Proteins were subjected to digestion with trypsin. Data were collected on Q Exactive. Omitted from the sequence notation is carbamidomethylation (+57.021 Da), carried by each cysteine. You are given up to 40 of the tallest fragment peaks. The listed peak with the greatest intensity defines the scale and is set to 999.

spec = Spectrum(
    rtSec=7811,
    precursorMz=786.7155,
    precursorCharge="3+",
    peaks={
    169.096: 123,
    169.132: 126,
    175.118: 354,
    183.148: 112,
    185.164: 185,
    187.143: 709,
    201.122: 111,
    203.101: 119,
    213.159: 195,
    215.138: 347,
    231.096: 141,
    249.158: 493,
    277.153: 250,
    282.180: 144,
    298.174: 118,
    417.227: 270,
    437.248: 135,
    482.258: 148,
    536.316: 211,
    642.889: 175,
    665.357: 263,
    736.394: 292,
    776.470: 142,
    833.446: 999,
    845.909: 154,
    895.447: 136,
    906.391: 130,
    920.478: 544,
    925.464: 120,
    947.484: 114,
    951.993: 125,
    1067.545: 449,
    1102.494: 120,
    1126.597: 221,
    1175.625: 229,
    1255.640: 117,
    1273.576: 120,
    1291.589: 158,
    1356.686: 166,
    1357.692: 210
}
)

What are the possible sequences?
YIEESHFLNSAFSPAEVYVR
ID confidence: high, 99%

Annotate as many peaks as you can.
int PA at 169.096, y1 at 175.118, a2 at 249.158, b2 at 277.153, y7^2 at 417.227, y3 at 437.248, y4 at 536.316, y5 at 665.357, y6 at 736.394, y7 at 833.446, b7 at 906.391, y8 at 920.478, y9 at 1067.545, b11-H2O at 1273.576, b11 at 1291.589